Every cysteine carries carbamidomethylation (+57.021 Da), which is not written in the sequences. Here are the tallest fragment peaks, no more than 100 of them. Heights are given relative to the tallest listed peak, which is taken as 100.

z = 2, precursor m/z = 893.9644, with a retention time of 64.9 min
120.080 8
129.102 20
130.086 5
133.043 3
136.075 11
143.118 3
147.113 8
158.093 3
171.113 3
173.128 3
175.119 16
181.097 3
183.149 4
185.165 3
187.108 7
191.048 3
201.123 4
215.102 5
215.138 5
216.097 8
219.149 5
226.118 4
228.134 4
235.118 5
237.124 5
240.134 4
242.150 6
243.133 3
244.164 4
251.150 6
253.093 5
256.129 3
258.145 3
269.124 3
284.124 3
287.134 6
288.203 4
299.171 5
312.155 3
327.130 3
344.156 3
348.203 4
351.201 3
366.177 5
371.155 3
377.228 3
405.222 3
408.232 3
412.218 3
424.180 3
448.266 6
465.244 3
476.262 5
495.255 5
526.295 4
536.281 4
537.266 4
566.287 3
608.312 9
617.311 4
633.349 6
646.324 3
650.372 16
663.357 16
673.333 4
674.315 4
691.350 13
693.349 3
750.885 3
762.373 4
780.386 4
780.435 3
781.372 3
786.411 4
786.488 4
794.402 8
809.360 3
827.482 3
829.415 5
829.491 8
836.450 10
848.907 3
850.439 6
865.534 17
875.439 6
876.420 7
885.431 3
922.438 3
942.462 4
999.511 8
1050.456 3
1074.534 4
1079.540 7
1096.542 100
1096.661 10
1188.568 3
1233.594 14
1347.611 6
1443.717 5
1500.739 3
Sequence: TNAGPLHPYWPQHLR (confidence 0.99)
Modifications: none | Calculated monoisotopic mass: 1785.9063 Da | Error: +4.4 ppm | Share of listed intensity explained: 28% | Bonds covered: 10 of 14 | Protein: 3-beta-hydroxysteroid-Delta(8),Delta(7)-isomerase (EBP, Q15125) | Species: Homo sapiens | Precursor neutral mass: 1785.914 Da
Peak annotations: 136.08 = immonium Y; 158.09 = y(1)-NH3; 175.12 = y(1); 216.10 = b(2); 226.12 = internal AGP; 269.12 = b(3)-H2O; 287.13 = b(3); 288.20 = y(2); 327.13 = b(4)-NH3; 344.16 = b(4); 348.20 = internal PLH; 405.22 = internal GPLH; 408.23 = y(3)-NH3; 424.18 = b(5)-NH3; 476.26 = internal PQHL; 536.28 = b(6)-H2O; 537.27 = b(6)-NH3; 617.31 = y(9)²⁺; 633.35 = y(5)-NH3; 650.37 = y(5); 663.36 = a(7); 673.33 = b(7)-H2O; 691.35 = b(7); 786.41 = y(13)²⁺; 836.45 = y(6); 999.51 = y(7); 1079.54 = y(8)-NH3

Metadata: Species of origin: Homo sapiens. The sample: clinical group: histologically normal; time: fetal; material: liver; extract: basic reversed-phase peptide fractionation; method: basic reversed-phase fractionation, LTQ Orbitrap Elite; fraction: 18. The fragments were produced by HCD.